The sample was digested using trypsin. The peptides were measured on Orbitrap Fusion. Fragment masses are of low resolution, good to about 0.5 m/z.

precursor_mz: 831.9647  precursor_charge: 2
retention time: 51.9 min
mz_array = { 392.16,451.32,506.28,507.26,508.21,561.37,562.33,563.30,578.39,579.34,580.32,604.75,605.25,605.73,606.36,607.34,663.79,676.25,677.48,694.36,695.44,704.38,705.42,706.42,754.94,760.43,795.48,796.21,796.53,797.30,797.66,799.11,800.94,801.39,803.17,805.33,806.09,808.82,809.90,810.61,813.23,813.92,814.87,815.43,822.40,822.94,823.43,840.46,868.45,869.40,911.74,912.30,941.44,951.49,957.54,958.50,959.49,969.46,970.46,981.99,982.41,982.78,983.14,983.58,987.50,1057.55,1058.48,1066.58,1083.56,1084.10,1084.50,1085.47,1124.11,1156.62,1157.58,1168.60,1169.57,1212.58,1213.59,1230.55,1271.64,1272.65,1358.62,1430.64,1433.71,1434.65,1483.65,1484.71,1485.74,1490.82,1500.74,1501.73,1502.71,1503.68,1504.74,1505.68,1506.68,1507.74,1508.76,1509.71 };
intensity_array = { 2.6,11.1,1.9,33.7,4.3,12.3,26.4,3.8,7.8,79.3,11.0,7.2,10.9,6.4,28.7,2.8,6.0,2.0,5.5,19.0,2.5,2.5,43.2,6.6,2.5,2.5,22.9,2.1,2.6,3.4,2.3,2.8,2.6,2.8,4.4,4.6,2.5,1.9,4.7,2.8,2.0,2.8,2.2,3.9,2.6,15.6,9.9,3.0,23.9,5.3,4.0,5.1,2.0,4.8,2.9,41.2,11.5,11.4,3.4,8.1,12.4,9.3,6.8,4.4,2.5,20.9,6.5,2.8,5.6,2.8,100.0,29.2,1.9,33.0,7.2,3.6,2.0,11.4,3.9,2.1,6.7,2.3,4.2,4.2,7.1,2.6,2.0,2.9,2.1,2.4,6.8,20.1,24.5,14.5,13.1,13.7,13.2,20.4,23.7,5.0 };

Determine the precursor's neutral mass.
First m/z − 1.00728, then × 2: 1661.915 Da.

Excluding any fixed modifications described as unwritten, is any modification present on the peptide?
Yes, it bears a TMTpro tag on the N-terminus and a TMTpro tag on K9.

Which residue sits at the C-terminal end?
K = lysine.

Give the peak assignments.
392.16 [b1] | 451.32 [y1] | 507.26 [b2] | 508.21 [b2+i] | 561.37 [y2-H2O] | 562.33 [y2-NH3] | 563.30 [y2-NH3+i] | 578.39 [a3] | 579.34 [y2] | 580.32 [y2+i] | 606.36 [b3] | 607.34 [b3+i] | 694.36 [y3] | 695.44 [y3+i] | 705.42 [b4] | 706.42 [b4+i] | 795.48 [y4] | 822.94 [parent-H2O(2+)] | 840.46 [a5] | 868.45 [b5] | 869.40 [b5+i] | 951.49 [b6-H2O] | 958.50 [y5] | 959.49 [y5+i] | 969.46 [b6] | 970.46 [b6+i] | 1057.55 [y6] | 1058.48 [y6+i] | 1066.58 [b7-H2O] | 1084.50 [b7] | 1085.47 [b7+i] | 1156.62 [y7] | 1157.58 [y7+i] | 1212.58 [b8] | 1213.59 [b8+i] | 1271.64 [y8] | 1272.65 [y8+i]

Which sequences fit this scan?
  (tmtpro)-SDVVYTDQK(tmtpro) (secure)

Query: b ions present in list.
b1, b2, b3, b4, b5, b6, b7 and b8.

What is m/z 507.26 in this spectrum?
That peak, m/z 507.26, is b2: the first 2 residues (SD), charge 1+.

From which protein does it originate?
Alpha-1-acid glycoprotein (ORM1, F7H7G9), residues 171 to 179; the same sequence is also encoded elsewhere (other genes: 1).